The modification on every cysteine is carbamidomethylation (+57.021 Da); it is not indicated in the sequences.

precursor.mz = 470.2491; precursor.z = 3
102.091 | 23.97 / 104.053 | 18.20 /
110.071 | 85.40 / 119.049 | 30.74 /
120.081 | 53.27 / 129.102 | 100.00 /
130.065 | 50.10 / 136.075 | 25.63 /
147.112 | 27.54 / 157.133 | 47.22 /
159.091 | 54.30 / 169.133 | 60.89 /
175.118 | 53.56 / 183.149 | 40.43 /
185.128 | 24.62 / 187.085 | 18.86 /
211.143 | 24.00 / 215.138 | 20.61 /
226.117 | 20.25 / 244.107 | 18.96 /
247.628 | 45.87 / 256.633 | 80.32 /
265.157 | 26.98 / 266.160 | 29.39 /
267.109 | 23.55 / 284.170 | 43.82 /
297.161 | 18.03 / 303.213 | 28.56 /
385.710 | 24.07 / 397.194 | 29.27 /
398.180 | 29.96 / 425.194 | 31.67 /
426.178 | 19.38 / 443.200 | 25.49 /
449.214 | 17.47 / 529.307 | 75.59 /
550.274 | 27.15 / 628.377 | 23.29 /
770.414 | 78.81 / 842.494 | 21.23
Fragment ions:
147.11	y1
284.17	y2
770.41	y6
385.71	y6++
443.20	b4
129.10	y1-H2O
266.16	y2-H2O
425.19	b4-H2O
426.18	b4-NH3
110.07	immonium H
120.08	immonium F
159.09	immonium W
Best hit: QAGWPVPLFEHK (prob. 0.90)
Modified residues: none
Formula: C68H97N17O16
Calculated monoisotopic mass: 1407.7299 Da
Mass error: -3.2 ppm
Backbone bonds with an ion: 4 of 11
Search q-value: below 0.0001
Protein match: Bifunctional protein PutA (putA, A0A0K2GCA8)
Protein's organism: Nitrospira moscoviensis
Precursor neutral mass: 1407.725 Da
Order taken from the database: Q1-W4, P5-V6, P7-E10

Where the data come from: Species sampled: Nitrospira moscoviensis. Experimental condition: run type: fraction series; strain: M-1; genome: NZ_CP011801.1; material: cells; medium: NOB mineral salts medium with nitrite; setting: membrane bioreactor, steady state; extract: soluble protein fraction, high pH reversed-phase fractionated; fraction: high pH fraction 6. Proteolysis: trypsin. The instrument used was Q Exactive.